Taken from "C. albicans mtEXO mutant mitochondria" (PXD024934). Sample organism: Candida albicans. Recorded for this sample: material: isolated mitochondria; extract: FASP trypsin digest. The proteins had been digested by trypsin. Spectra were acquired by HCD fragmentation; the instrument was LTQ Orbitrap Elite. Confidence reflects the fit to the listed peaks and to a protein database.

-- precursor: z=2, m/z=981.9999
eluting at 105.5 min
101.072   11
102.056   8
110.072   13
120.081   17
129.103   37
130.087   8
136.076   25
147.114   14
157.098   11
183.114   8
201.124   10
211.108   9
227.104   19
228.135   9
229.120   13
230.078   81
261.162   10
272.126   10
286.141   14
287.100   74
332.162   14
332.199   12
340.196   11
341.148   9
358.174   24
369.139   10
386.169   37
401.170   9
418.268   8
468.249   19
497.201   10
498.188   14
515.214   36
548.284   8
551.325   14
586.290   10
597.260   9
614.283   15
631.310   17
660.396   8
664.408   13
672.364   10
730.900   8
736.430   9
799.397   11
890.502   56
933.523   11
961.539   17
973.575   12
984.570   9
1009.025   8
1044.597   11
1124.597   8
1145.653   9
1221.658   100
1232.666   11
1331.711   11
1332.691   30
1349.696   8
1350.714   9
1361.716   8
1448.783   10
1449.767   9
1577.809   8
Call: NDGVEVQPYAPEIQYLK, 0.99
Chemical formula: C89H135N21O29
Backbone bonds with an ion: 12 of 16
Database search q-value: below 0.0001
Source protein: DNA-directed RNA polymerase (RPO41, A0A1D8PCA4)
Location: 105-121
Protein's organism: Candida albicans
Precursor neutral mass: 1961.985 Da
Matched peaks:
1221.658: y10
230.078: b2
287.100: b3
890.502: y7
129.103: y1-H2O
386.169: b4
515.214: b5
1332.691: y11-NH3
136.076: Imm-Y
358.174: a4
227.104: internal-PE
468.249: internal-PEIQ
631.310: internal-PEIQY
961.539: y8
614.283: b6
147.114: y1
551.325: y4
498.188: b5-NH3
286.141: internal-GVE
332.162: internal-PYA
664.408: y5
229.120: internal-VE
101.072: Imm-Q
1331.711: y11-H2O
157.098: internal-GV
369.139: b4-NH3
201.124: internal-VE-CO
272.126: internal-DGV
1448.783: y12
586.290: a6
497.201: b5-H2O
211.108: internal-VE-H2O
401.170: internal-DGVE
597.260: b6-NH3
228.135: internal-VQ
102.056: Imm-E
1124.597: y9
130.087: y1-NH3